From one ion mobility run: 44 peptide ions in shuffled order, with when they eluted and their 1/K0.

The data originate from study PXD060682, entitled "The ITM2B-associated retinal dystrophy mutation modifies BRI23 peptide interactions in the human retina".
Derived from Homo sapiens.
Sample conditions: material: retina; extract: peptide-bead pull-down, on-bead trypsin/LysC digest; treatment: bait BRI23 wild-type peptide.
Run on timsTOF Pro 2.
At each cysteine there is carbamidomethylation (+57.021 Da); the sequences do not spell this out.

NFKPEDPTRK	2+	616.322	7.5	0.901
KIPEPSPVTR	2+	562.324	11.3	0.875
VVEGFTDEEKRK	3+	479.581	9.3	0.753
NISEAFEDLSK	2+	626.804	30.3	0.923
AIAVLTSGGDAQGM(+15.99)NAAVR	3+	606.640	20.8	0.891
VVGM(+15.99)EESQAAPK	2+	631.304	11.4	0.948
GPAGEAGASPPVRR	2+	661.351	7.9	0.961
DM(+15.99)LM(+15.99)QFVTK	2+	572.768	35.3	0.886
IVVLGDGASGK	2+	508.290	16.3	0.852
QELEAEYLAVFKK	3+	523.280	33.9	0.831
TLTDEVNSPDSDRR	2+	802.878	10.6	1.026
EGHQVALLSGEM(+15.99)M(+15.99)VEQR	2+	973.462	29.9	1.160
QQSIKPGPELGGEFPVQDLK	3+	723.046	31.3	0.909
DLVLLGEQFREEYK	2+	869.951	36.3	1.139
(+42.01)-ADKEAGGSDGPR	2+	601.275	5.8	0.874
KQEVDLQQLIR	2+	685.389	28.8	0.978
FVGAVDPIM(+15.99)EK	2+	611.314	26.5	0.934
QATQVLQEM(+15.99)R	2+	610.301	18.8	0.905
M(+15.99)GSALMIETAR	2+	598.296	23.9	0.911
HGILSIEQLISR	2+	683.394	36.7	1.024
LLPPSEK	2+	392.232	9.7	0.753
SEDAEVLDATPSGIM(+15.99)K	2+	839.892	21.7	1.066
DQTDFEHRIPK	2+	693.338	14.2	0.977
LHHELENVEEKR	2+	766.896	7.5	1.066
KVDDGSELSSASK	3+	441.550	7.2	0.753
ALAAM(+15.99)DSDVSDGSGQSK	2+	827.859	13.9	1.059
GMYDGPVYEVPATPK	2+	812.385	27.1	1.048
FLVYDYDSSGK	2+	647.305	25.9	0.954
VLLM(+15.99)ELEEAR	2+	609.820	33.7	0.960
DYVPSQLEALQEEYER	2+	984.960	36.8	1.169
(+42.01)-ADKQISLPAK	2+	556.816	17.7	0.878
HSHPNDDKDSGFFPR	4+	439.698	12.3	0.808
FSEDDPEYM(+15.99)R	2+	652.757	17.0	0.934
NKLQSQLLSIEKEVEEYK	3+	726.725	38.9	0.985
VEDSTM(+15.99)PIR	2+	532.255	8.3	0.827
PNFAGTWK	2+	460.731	19.9	0.786
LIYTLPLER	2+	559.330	33.7	0.930
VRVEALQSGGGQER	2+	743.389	10.9	1.003
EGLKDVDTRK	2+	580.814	6.8	0.895
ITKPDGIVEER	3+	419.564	12.3	0.788
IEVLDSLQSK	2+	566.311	25.2	0.889
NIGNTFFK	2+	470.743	24.7	0.814
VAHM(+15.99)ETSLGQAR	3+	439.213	11.1	0.768
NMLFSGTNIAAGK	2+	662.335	28.4	0.961